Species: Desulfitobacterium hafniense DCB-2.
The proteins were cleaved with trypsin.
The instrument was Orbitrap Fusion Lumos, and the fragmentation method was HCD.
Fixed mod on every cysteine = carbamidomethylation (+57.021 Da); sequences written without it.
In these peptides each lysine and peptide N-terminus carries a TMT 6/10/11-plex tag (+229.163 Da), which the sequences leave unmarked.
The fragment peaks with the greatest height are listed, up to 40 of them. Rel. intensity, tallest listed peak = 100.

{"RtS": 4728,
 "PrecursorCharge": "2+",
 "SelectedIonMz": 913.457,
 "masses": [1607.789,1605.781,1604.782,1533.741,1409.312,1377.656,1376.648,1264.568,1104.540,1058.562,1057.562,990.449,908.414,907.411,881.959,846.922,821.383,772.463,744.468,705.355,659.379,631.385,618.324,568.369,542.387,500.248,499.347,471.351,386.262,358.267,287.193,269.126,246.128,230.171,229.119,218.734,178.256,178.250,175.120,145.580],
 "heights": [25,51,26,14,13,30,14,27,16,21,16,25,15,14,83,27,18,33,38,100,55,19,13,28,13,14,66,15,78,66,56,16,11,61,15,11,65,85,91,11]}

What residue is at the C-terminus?
R = arginine.

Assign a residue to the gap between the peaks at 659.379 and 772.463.
Observed difference: 113.084. Matching residue: leucine or isoleucine (L/I). Residue mass: 113.084.

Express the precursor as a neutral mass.
By the relation M = (m/z − 1.00728) × 2, M is 1824.899 Da.

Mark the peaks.
175.120 is y1 | 229.119 is internal VE | 230.171 is cleaved tag | 287.193 is b1 | 358.267 is a2 | 386.262 is b2 | 471.351 is a3 | 499.347 is b3 | 500.248 is y4-NH3 | 618.324 is y5 | 631.385 is a4 | 659.379 is b4 | 705.355 is y6 | 744.468 is a5 | 772.463 is b5 | 907.411 is y8 | 908.414 is y8 isotope | 990.449 is y9-CH4SO | 1057.562 is b8-CH4SO | 1058.562 is b8-CH4SO isotope | 1376.648 is y12-CH4SO

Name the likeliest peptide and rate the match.
GVLCLM(ox)SDSTNVER - 0.99

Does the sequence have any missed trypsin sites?
Count: 0.

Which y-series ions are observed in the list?
y1, y5, y6 and y8.

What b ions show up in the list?
b1, b2, b3, b4 and b5.